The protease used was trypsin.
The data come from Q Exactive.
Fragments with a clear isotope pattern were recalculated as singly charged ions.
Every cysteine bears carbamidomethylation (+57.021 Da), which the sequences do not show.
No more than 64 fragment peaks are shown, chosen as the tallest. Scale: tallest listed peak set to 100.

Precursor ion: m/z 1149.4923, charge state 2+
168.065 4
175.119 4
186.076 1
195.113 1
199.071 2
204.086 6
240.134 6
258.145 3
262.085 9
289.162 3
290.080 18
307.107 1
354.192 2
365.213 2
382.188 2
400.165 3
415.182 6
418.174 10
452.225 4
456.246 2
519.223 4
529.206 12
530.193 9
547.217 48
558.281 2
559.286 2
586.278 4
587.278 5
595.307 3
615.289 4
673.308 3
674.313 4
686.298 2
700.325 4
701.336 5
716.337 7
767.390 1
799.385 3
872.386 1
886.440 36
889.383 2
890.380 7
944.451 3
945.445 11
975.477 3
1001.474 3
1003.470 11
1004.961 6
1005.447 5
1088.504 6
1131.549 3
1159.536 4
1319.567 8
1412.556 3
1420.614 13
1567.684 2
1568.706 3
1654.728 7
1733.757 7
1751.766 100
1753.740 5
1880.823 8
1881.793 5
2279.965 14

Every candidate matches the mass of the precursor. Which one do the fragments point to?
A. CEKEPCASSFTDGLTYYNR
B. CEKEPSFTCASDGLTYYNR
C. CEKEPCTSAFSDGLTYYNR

Answer: B (CEKEPSFTCASDGLTYYNR). Matches among the b and y ions: 15 for A, 20 for B and 16 for C.

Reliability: 0.99
Matched peaks:
| m/z | ion |
|---|---|
| 175.119 | y1 |
| 289.162 | y2 |
| 452.225 | y3 |
| 615.289 | y4 |
| 716.337 | y5 |
| 886.440 | y7 |
| 1001.474 | y8 |
| 1088.504 | y9 |
| 1159.536 | y10 |
| 1319.567 | y11 |
| 1420.614 | y12 |
| 1567.684 | y13 |
| 1654.728 | y14 |
| 1751.766 | y15 |
| 1880.823 | y16 |
| 1004.961 | y17 2+ |
| 290.080 | b2 |
| 418.174 | b3 |
| 547.217 | b4 |
| 1412.556 | b12 |
| 1733.757 | y15-H2O |
| 400.165 | b3-H2O |
| 529.206 | b4-H2O |
| 530.193 | b4-NH3 |
| 262.085 | a2 |
| 519.223 | a4 |
| 240.134 | internal EK-H2O |
| 258.145 | internal EK |